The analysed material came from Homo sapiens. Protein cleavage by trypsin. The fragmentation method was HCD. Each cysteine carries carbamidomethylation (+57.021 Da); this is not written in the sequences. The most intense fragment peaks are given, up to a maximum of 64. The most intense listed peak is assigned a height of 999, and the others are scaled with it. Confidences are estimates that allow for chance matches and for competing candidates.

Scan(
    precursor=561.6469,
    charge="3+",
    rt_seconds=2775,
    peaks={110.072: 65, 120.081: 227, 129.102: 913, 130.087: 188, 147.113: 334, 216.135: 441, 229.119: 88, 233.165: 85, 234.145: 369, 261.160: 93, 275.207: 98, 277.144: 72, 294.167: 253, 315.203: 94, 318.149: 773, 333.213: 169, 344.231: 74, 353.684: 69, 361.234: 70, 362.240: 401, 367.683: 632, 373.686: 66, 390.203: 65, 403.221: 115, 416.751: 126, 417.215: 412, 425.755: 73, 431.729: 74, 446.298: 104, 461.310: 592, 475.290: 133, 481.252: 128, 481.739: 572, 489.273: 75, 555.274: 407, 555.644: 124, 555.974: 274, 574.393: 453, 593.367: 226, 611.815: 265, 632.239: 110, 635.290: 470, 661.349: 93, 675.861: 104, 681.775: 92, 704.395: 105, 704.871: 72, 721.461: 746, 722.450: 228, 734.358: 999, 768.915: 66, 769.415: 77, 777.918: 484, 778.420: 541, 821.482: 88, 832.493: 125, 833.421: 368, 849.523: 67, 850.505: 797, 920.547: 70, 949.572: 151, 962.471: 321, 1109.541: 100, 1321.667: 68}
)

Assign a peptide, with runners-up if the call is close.
HRPEDVVQ(+0.98)FLVSKK - almost certain

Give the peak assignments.
110.072 imm. H, 120.081 imm. F, 129.102 y1-18, 130.087 y1-17, 147.113 y1, 216.135 internal-SK, 229.119 internal-VQ(+0.98), 233.165 internal-FL-28, 261.160 internal-FL, 275.207 y2, 277.144 b2-17, 294.167 b2, 315.203 internal-VSK, 318.149 b5^2, 344.231 y3-18, 361.234 y6^2, 362.240 y3, 367.683 b6^2, 390.203 internal-Q(+0.98)FL, 416.751 y7-18^2, 417.215 b7^2, 425.755 y7^2, 461.310 y4, 475.290 y8^2, 481.739 b8^2, 489.273 internal-VQ(+0.98)FL, 555.274 b9^2, 555.644 precursor-18^3, 555.974 precursor-17^3, 574.393 y5, 611.815 b10^2, 635.290 b5, 661.349 b11^2, 704.871 b12^2, 721.461 y6, 734.358 b6, 768.915 b13^2, 769.415 b13^2 iso1, 832.493 y7-18, 833.421 b7, 850.505 y7, 949.572 y8, 962.471 b8, 1109.541 b9

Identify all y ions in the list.
y1, y2, y3, y4, y5, y6, y7 and y8.

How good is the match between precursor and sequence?
Theoretical m/z = 561.6457, thus error = +2.2 ppm.